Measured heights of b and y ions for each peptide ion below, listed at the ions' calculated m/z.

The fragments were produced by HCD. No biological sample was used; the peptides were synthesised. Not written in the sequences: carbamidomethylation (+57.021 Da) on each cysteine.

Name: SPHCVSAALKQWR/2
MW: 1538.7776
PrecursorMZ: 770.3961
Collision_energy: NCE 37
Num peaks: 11
175.119 518 y_1
322.151 152 b_3
489.257 140 y_3
678.354 318 y_11++
730.436 166 y_5
801.473 305 y_6
872.510 232 y_7
959.542 999 y_8
1058.611 896 y_9
1218.641 957 y_10
1355.700 199 y_11

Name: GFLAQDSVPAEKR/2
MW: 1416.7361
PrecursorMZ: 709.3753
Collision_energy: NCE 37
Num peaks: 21
175.119 300 y_1
205.097 551 b_2
303.214 351 y_2
318.181 477 b_3
389.218 77 b_4
432.257 32 y_3
451.241 11 y_8++
503.294 40 y_4
515.270 12 y_9++
517.277 6 b_5
550.788 15 y_10++
600.346 999 y_5
607.330 6 y_11++
632.304 6 b_6
699.415 144 y_6
719.336 6 b_7
786.447 610 y_7
901.474 505 y_8
1029.532 361 y_9
1100.569 389 y_10
1213.654 43 y_11

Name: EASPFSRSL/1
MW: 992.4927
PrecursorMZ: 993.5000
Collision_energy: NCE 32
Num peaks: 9
288.119 88 b_3
375.235 91 y_3
462.267 102 y_4
532.240 59 b_5
619.272 59 b_6
706.388 316 y_6
775.373 567 b_7
862.405 350 b_8
864.457 999 y_8

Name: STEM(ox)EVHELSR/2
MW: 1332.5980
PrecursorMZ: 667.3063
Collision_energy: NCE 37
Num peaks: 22
175.119 166 y_1
189.087 153 b_2
262.151 159 y_2
318.130 90 b_3
321.172 142 y_5++
370.706 75 y_6++
375.235 280 y_3
435.227 19 y_7++
465.165 41 b_4
504.278 408 y_4
508.745 83 y_8++
573.266 42 y_9++
594.208 40 b_5
623.790 31 y_10++
641.337 999 y_5
693.276 11 b_6
740.405 440 y_6
830.335 20 b_7
869.448 389 y_7
959.378 18 b_8
1016.483 67 y_8
1145.526 33 y_9

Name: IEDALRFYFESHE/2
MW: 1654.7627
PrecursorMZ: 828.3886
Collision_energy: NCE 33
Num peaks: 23
148.060 200 y_1
243.134 188 b_2
285.119 999 y_2
358.161 264 b_3
372.151 575 y_3
429.198 131 b_4
501.194 113 y_4
642.817 60 b_10++
648.262 116 y_5
649.812 238 y_10++
698.383 172 b_6
707.325 194 y_11++
754.862 139 b_12++
771.847 170 y_12++
845.452 84 b_7
958.394 103 y_7
1008.515 184 b_8
1114.495 102 y_8
1155.583 263 b_9
1227.579 56 y_9
1284.626 751 b_10
1371.658 758 b_11
1413.643 118 y_11

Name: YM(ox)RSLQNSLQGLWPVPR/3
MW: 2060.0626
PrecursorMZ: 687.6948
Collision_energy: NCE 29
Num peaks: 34
175.119 55 y_1
234.650 66 y_4++
272.172 219 y_2
311.106 12 b_2
327.690 66 y_5++
371.240 34 y_3
398.195 43 b_6++
455.216 49 b_7++
468.293 999 y_4
476.772 16 y_8++
498.732 178 b_8++
554.239 20 b_4
555.274 45 b_9++
619.303 57 b_10++
647.814 152 b_11++
654.372 654 y_5
667.323 57 b_5
704.356 35 b_12++
767.456 118 y_6
795.382 107 b_6
797.396 69 b_13++
824.478 605 y_7
845.922 10 b_14++
895.456 9 b_15++
909.425 69 b_7
952.536 469 y_8
996.457 118 b_8
1065.620 69 y_9
1109.541 131 b_9
1152.652 19 y_10
1237.599 26 b_10
1266.695 11 y_11
1294.621 43 b_11
1407.705 75 b_12

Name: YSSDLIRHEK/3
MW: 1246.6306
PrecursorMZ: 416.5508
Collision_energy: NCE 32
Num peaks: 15
147.113 188 y_1
251.103 64 b_2
276.155 116 y_2
285.161 12 y_4++
341.703 30 y_5++
398.245 335 y_6++
413.214 110 y_3
455.759 211 y_7++
499.275 527 y_8++
542.791 999 y_9++
569.315 261 y_4
682.399 278 y_5
795.484 161 y_6
910.510 212 y_7
997.543 27 y_8

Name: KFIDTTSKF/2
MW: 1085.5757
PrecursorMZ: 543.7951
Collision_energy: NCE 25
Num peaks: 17
166.086 296 y_1
276.171 204 b_2
294.181 190 y_2
381.213 87 y_3
389.255 200 b_3
461.256 147 b_8++
479.748 29 y_8++
482.261 50 y_4
504.282 260 b_4
583.309 281 y_5
605.329 64 b_5
698.336 341 y_6
706.377 179 b_6
793.409 610 b_7
811.420 682 y_7
921.504 273 b_8
958.488 999 y_8

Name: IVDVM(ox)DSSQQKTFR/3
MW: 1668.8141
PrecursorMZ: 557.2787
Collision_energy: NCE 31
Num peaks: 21
175.119 59 y_1
213.160 244 b_2
322.187 56 y_2
328.187 138 b_3
423.235 145 y_3
427.255 5 b_4
447.743 21 y_7++
491.259 148 y_8++
548.773 146 y_9++
551.330 68 y_4
622.290 450 y_10++
671.825 235 y_11++
679.389 73 y_5
689.317 23 b_6
729.338 999 y_12++
778.872 288 y_13++
807.447 61 y_6
894.479 105 y_7
981.511 120 y_8
1096.538 155 y_9
1243.574 38 y_10

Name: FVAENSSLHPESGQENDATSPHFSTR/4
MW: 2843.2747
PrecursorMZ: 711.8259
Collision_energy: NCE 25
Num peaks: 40
175.119 11 y_1
247.144 540 b_2
276.167 8 y_2
318.181 94 b_3
324.167 20 y_5++
363.199 35 y_3
372.693 76 y_6++
416.209 35 y_7++
447.224 32 b_4
466.733 26 y_8++
493.241 14 b_9++
502.251 70 y_9++
510.267 32 y_4
559.765 9 y_10++
561.267 12 b_5
606.288 8 b_11++
616.786 27 y_11++
620.610 55 y_17+++
647.326 12 y_5
648.299 6 b_6
666.296 21 y_18+++
681.308 25 y_12++
703.991 6 y_19+++
733.002 37 y_20+++
744.379 116 y_6
762.012 68 y_21+++
773.848 9 y_14++
800.027 188 y_22+++
817.364 26 y_15++
831.411 77 y_7
843.041 170 y_23+++
866.720 999 y_24+++
899.743 46 y_25+++
921.400 12 b_17++
930.411 109 y_17++
932.458 66 y_8
985.474 16 b_9
998.941 27 y_18++
1003.496 26 y_9
1118.522 18 y_10

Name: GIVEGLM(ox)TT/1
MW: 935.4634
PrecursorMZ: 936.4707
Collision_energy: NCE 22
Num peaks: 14
171.113 9 b_2
221.113 3 y_2
270.181 35 b_3
368.149 398 y_3
399.224 63 b_4
456.245 149 b_5
481.233 161 y_4
538.254 394 y_5
569.329 802 b_6
667.297 742 y_6
716.365 999 b_7
766.365 449 y_7
817.412 787 b_8
879.449 5 y_8